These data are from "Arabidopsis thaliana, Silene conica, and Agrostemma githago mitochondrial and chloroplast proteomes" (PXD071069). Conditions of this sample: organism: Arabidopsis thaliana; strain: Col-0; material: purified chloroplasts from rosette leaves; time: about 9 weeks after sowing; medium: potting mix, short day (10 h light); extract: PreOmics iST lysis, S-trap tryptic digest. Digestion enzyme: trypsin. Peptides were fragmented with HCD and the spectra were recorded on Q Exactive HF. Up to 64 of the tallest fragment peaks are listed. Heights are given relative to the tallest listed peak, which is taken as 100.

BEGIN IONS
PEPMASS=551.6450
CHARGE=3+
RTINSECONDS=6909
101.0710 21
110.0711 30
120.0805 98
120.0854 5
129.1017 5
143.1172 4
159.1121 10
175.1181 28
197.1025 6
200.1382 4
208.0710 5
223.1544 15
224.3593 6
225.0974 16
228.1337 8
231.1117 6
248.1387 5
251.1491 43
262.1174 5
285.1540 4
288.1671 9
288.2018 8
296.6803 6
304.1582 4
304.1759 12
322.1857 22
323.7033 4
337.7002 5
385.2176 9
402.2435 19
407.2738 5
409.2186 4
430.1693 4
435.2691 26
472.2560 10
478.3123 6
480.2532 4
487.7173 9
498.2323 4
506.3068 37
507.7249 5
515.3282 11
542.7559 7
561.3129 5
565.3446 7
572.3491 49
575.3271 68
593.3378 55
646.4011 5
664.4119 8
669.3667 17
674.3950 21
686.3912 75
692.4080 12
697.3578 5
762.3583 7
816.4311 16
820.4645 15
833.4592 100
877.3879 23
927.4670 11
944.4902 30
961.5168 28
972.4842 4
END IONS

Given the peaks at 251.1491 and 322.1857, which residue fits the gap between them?
The gap is 71.0366, which matches alanine (A), residue mass 71.0371.

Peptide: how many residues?
15 residues in total.

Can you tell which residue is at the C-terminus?
The residue is arginine (R).

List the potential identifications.
HLALASVQFNGLNLR - very high, 99%

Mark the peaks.
y1+ +R	175.1181
y2+ +L	288.2018
y3+ +N	402.2435
y4+ +L	515.3282
y5+ +G	572.3491
y6+ +N	686.3912
y7+ +F	833.4592
y8+ +Q	961.5168
b2+ +HL	251.1491
b3+ +A	322.1857
b4+ +L	435.2691
b5+ +A	506.3068
b6+ +S	593.3378
b7+ +V	692.4080
b8+ +Q	820.4645
y3-NH3+	385.2176
y6-NH3+	669.3667
y7-NH3+	816.4311
y8-NH3+	944.4902
b3-H2O+	304.1759
b6-H2O+	575.3271
b6-H2O++	288.1671
b7-H2O+	674.3950
b7-H2O++	337.7002
a2+	223.1544
a4+	407.2738
a5+	478.3123
a6+	565.3446
a7+	664.4119
int. VQ-CO	200.1382
int. VQ	228.1337
int. FN	262.1174
int. NGL	285.1540
immonium Q	101.0710
immonium H	110.0711
immonium F	120.0805

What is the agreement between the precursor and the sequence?
By calculation the m/z is 551.6459, which means an error of -1.6 ppm.

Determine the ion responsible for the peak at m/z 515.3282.
mz=515.3282; ion=y4+; description=the last 4 residues (LNLR), charge 1+